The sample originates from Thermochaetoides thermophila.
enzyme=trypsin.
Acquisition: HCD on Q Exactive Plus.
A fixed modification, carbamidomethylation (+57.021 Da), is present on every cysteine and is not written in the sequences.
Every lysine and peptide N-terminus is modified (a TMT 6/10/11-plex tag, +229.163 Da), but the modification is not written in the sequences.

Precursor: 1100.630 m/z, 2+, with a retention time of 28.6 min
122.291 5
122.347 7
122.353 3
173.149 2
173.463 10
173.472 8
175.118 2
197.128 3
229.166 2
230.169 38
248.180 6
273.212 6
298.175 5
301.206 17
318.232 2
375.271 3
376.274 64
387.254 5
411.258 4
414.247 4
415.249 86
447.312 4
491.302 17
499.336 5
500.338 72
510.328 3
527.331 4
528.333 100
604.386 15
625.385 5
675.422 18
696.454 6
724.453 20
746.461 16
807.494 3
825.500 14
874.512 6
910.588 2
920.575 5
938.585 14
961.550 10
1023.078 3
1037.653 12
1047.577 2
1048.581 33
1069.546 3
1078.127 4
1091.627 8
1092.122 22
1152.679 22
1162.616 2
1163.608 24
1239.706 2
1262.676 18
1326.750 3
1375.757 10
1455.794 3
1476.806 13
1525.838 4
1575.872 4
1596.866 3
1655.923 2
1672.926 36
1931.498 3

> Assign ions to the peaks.
ion	m/z
internal PV	197.128
whole tag	230.169
a1	273.212
internal PVT	298.175
b1	301.206
y1	376.274
a2	387.254
internal IPVT	411.258
b2	415.249
y2	491.302
a3	500.338
internal PVTLV	510.328
b3	528.333
y3	604.386
b4	625.385
y4	675.422
a5	696.454
b5	724.453
y5	746.461
b6-H2O	807.494
b6	825.500
y6	874.512
a7	910.588
b7-H2O	920.575
b7	938.585
y7	961.550
b8	1037.653
y8	1048.581
precursor-H2O²⁺	1091.627
precursor-NH3²⁺	1092.122
b9	1152.679
y9	1163.608
b10	1239.706
y10	1262.676
b11	1326.750
y11	1375.757
y12	1476.806
b13	1525.838
y13	1575.872
b14	1596.866
y14	1672.926

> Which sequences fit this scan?
1. ANIPVTLVDSSQAALDK	confident

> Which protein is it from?
3-hydroxybutyryl-CoA dehydrogenase-like protein (CTHT_0029120, G0S824, Chaetomium thermophilum), residues 52 to 68.

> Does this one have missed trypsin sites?
No missed cleavages.

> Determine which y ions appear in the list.
y1, y2, y3, y4, y5, y6, y7, y8, y9, y10, y11, y12, y13 and y14.